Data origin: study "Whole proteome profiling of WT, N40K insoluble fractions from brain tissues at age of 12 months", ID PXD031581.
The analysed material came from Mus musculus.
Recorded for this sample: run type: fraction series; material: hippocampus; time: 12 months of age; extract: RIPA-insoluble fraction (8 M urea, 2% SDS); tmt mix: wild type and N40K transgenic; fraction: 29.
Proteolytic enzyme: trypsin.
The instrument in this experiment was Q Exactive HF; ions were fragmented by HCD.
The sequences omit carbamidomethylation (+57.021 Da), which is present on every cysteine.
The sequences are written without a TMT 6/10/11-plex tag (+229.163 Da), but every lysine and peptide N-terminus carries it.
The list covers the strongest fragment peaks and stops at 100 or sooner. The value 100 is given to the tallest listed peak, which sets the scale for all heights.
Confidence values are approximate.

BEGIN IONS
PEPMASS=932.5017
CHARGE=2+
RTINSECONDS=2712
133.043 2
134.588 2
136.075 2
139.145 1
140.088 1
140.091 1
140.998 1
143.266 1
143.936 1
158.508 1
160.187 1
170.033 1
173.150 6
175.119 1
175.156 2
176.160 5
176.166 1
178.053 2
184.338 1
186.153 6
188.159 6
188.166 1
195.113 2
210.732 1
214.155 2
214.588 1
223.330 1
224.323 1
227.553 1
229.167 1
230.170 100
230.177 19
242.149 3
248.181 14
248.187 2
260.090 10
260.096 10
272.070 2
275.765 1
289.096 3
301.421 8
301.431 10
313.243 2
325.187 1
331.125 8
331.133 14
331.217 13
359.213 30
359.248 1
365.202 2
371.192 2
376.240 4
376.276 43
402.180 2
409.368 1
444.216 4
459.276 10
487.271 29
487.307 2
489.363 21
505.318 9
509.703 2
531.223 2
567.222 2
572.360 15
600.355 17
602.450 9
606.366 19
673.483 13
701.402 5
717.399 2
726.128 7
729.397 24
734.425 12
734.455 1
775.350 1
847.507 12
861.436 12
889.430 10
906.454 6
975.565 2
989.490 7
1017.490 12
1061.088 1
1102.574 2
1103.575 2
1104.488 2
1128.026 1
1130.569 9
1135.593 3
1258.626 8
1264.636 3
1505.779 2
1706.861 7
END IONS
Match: EQLECQLQTEK
P(correct): 99%
Alternatives: none
Modified residues: only the fixed ones
Elemental formula: C73[13C]8H136N18[15N]2O27S
Theoretical neutral mass: 1862.9814 Da
Mass error: +4.0 ppm
Intensity explained: 64%
Cleavages seen: 10 of 10
Species: Mus musculus
Stretches of unproven order: none
Fragment assignments: C(cam) immonium 133.04, internal-QL-CO 214.16, cleaved tag 230.17, internal-QL 242.15, internal-CQ 289.10, a1 331.22, b1 359.21, y1-NH3 359.25, internal-QLE 371.19, y1 376.28, internal-CQL 402.18, a2 459.28, b2 487.27, y2-H2O 487.31, y2 505.32, internal-QLEC 531.22, a3 572.36, b3 600.36, y3 606.37, a4 701.40, y4-NH3 717.40, b4 729.40, y4 734.43, y5 847.51, a5 861.44, b5 889.43, y6 975.57, a6 989.49, b6 1017.49, a7 1102.57, a7 iso1 1103.58, b7 1130.57, y7 1135.59, b8 1258.63, y8 1264.64, y10 1505.78